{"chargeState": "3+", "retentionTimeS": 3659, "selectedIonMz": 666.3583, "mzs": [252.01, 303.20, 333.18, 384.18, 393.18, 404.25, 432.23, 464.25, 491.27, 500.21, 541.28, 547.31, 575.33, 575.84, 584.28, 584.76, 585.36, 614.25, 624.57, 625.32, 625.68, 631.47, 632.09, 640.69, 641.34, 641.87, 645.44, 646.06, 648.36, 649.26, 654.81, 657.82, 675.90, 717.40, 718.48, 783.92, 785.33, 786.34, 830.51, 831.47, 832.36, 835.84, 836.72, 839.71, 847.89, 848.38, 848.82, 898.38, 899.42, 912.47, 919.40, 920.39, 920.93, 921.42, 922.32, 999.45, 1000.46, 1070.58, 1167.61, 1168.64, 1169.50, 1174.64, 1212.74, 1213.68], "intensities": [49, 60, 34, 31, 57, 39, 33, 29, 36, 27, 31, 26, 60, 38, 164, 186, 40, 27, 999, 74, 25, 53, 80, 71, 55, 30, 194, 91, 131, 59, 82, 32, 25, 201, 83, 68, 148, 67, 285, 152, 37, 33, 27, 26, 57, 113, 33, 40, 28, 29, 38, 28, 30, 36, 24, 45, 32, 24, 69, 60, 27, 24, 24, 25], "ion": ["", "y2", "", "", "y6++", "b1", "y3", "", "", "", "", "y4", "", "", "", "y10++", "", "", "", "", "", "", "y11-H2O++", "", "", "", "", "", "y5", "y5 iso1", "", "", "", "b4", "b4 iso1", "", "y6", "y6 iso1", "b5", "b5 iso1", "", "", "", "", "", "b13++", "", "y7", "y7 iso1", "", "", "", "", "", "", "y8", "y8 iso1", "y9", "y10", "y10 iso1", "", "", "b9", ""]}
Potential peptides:
  (tmtpro)-VSPELPATLHTDEQR - near certain, 99%
Formula: C80[13C]7H142N22[15N]2O29 | Mass error: -1.0 ppm | Bonds covered: 11 of 14 | Residues the ladder does not order: S2-E4, Q14-R15

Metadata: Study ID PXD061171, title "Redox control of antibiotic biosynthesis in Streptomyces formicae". Species: Streptomyces formicae. Sample conditions: material: whole-cell biomass; medium: SFM agar; time: 5 days growth. The proteins underwent trypsin digestion. The spectra come from Orbitrap Eclipse, and fragmentation was by CID. Fragment masses are of low resolution, good to about 0.5 m/z.